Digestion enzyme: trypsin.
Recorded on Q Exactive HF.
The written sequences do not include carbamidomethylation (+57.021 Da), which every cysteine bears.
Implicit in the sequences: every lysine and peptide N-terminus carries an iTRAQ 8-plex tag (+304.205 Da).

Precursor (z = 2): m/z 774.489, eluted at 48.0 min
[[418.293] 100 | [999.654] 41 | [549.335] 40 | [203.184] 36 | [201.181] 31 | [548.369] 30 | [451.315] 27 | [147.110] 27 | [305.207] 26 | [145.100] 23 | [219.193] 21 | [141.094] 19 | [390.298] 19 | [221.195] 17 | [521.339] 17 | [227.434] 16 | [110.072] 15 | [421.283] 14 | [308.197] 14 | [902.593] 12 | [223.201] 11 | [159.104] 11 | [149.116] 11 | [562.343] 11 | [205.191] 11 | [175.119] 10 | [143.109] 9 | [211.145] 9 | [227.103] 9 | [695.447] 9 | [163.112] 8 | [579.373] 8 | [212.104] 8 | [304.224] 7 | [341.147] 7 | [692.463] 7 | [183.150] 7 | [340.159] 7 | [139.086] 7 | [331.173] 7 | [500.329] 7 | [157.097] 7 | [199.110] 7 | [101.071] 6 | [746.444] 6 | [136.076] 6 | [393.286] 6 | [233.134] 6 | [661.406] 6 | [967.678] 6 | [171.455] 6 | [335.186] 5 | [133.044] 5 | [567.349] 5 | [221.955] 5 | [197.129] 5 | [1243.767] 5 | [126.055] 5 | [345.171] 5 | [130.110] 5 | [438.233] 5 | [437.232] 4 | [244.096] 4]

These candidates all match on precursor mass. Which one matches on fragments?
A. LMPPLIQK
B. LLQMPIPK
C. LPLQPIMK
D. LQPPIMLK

LMPPLIQK, candidate A. The b and y ion matches total 8 for A, 3 for B, 3 for C and 3 for D.

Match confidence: 98%
Interpreted peaks: 101.071 [Q immonium]; 308.197 [internal PPL]; 390.298 [a(1)]; 418.293 [b(1)]; 451.315 [y(1)]; 500.329 [y(6)++]; 521.339 [a(2)]; 549.335 [b(2)]; 562.343 [y(2)-NH3]; 579.373 [y(2)]; 692.463 [y(3)]; 902.593 [y(5)]; 999.654 [y(6)]